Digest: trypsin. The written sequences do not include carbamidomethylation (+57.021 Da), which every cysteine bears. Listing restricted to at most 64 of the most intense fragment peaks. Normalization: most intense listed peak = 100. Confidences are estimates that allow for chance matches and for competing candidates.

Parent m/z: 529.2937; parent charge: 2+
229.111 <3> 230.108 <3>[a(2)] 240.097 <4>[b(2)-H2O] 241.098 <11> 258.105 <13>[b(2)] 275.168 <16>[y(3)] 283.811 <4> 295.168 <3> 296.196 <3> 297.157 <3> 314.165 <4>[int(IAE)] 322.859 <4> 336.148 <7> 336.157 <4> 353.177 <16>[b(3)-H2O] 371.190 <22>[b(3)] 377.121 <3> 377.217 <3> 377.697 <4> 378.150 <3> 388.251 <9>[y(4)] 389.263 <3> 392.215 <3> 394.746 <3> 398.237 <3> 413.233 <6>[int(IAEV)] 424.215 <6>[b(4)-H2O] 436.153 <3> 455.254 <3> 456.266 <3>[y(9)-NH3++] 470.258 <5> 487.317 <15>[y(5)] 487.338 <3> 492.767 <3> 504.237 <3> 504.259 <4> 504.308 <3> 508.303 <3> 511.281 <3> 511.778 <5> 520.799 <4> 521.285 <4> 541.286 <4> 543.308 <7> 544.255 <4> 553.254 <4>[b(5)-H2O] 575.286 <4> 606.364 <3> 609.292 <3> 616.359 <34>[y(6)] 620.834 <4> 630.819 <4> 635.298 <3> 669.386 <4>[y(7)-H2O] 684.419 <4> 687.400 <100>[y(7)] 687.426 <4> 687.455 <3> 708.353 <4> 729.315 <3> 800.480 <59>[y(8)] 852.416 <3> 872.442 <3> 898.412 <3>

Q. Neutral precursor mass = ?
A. In daltons, 1056.573, from (m/z − 1.00728) × 2.

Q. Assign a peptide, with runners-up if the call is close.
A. EQIAEVLGAK 0.99

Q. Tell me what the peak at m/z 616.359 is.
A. m/z 616.359 is assigned as y(6), that is, the last 6 residues (EVLGAK), charge 1+.

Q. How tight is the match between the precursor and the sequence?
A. A theoretical m/z of 529.2980 puts the error at -8.2 ppm.

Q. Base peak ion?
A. The signal at m/z 687.400 is annotated y(7): the last 7 residues (AEVLGAK), charge 1+.